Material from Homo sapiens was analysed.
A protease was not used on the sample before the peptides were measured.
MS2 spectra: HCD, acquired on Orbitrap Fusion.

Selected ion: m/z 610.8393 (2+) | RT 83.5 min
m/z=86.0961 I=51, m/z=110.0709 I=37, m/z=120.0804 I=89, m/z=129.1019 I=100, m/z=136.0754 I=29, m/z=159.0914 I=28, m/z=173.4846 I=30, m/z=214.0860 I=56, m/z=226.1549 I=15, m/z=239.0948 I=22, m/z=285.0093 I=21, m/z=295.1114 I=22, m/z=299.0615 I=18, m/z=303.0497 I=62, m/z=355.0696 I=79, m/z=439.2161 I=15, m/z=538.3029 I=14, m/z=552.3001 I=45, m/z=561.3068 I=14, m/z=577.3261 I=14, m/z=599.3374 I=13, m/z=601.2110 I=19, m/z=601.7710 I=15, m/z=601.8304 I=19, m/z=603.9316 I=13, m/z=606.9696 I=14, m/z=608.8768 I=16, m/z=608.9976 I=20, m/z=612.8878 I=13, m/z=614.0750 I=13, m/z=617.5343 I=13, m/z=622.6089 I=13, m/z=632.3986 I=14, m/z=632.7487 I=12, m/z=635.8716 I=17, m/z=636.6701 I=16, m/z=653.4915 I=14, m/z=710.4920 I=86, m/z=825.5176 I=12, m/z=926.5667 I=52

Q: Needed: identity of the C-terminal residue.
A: V (valine).

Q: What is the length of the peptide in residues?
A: Its length is 10 residues.

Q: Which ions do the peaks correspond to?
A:
86.0961	imm. L/I
120.0804	imm. F
295.1114	b2
439.2161	b7++
552.3001	b9++
601.8304	prec-H2O++
710.4920	y6
825.5176	y7
926.5667	y8

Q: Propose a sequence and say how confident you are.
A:
#1 FM[Oxidation]TDPIRILV (very strong)

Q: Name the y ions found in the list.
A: y6, y7 and y8.

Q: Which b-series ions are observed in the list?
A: b2, b7 and b9.

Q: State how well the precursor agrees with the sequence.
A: Error +0.5 ppm vs. calculated m/z 610.8390.